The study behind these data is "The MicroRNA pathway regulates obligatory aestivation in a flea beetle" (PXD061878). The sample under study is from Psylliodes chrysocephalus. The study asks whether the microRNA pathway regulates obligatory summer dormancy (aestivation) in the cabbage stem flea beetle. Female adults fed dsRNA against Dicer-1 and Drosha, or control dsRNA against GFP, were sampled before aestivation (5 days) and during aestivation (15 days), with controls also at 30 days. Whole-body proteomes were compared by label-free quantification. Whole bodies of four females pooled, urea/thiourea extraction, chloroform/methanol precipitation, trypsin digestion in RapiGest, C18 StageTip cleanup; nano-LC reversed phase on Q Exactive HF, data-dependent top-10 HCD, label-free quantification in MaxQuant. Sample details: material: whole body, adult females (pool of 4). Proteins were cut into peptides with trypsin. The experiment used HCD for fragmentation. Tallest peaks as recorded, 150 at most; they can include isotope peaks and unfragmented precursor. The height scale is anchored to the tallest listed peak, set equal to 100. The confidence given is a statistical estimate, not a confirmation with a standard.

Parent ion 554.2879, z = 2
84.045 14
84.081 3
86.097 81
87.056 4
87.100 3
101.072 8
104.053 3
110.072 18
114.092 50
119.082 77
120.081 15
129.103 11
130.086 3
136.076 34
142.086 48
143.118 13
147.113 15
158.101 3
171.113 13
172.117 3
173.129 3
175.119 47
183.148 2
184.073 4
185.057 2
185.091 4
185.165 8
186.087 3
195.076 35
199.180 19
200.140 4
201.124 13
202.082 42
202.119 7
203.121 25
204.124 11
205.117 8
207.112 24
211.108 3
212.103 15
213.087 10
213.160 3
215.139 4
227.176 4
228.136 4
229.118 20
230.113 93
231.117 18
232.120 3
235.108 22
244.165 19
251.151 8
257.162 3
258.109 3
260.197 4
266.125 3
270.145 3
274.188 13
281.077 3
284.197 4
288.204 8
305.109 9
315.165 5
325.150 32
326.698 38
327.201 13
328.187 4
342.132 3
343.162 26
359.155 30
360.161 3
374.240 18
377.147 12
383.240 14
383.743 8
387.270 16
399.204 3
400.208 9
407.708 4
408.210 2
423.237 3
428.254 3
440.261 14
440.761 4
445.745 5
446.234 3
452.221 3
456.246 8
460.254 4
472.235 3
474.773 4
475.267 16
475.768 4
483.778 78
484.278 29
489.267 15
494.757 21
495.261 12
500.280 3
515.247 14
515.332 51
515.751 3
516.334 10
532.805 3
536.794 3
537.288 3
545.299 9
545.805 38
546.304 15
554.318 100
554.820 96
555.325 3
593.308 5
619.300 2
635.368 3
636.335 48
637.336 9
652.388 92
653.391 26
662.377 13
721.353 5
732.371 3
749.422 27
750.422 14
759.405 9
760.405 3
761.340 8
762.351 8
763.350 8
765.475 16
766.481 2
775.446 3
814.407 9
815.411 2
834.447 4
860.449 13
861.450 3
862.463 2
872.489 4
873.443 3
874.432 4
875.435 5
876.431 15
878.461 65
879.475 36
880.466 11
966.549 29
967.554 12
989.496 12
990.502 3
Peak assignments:
b2 230.113
L/I immonium 86.097
y7 878.461
y5 636.335
b3 359.155
y6 749.422
int. DNL 343.162
y8-H2O²⁺ 494.757
b2 M+1 231.117
y3 374.240
b2-H2O 212.103
y1 147.113
F immonium 120.081
y4 489.267
y6 M+1 750.422
E-H2O immonium 84.045
y7-H2O 860.449
int. FDN 377.147
y8-H2O²⁺ M+1 495.261
y8-NH3 989.496
y1-H2O 129.103
b2-NH3 213.087
y5 M+1 637.336
Q immonium 101.072
a2 202.119
y2 260.197
N immonium 87.056
y8-NH3 M+1 990.502
K-NH3 immonium 84.081
b3-NH3 342.132
b2 M+2 232.120
y1-NH3 130.086
y7-H2O M+1 861.450
b4 472.235
b3 M+1 360.161
L/I immonium M+1 87.100
Rank 1: TQEIFDNLK
Posterior probability: 0.99
Chemical formula: C49H78N12O17
Explained intensity: 28%
Bonds covered: 7 of 8
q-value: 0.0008
Neutral mass: 1106.561 Da
Termini: one end was not made by the enzyme